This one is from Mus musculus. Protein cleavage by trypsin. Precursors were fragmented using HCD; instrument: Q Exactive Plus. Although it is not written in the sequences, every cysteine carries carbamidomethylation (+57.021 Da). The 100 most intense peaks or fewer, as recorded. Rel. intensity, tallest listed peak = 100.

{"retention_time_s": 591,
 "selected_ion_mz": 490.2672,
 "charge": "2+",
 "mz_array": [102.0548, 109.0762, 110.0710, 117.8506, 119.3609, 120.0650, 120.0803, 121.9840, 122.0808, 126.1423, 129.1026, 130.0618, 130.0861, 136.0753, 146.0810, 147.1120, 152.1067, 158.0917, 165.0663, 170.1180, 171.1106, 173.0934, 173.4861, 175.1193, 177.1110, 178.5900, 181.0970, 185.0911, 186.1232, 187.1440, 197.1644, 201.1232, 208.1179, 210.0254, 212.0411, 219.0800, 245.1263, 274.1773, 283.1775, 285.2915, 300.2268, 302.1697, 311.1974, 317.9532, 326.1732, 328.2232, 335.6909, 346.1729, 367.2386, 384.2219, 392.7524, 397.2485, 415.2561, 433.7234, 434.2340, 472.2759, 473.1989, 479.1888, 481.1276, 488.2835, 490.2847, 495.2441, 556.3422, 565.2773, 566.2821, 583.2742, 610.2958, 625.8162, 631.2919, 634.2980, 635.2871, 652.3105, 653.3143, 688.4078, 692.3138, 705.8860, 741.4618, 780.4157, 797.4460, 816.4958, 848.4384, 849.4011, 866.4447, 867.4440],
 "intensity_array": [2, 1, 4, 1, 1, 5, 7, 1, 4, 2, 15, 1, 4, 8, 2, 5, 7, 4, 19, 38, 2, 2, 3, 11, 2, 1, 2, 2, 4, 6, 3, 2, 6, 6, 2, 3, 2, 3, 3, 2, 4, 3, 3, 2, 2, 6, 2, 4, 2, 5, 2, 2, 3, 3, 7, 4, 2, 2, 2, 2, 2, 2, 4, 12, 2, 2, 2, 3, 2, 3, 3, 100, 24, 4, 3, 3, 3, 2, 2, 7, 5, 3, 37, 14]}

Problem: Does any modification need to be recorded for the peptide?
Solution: Yes. Modification list: hydroxyisobutyrylation on K2.

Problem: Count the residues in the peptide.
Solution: 8 residues in total.

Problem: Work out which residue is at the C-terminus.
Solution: Arginine, written R.

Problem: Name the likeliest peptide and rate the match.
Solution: IK[hydroxyisobutyryl]SMATSR (prob. 90%)

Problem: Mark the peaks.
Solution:
y6	652.3105
y7	866.4447
y6 M+1	653.3143
y7 M+1	867.4440
y5	565.2773
y1	175.1193
y4	434.2340
b2	328.2232
y7-H2O	848.4384
y1-NH3	158.0917
a2	300.2268
y3-NH3	346.1729
internal-SM	219.0800
b3	415.2561
y6-H2O	634.2980
y6-NH3	635.2871
internal-K[hydroxyisobutyryl]S	302.1697
b2-NH3	311.1974
internal-K[hydroxyisobutyryl]S-CO	274.1773
y7^2+	433.7234
y5 M+1	566.2821
internal-AT	173.0934
y2-NH3	245.1263
b3-H2O	397.2485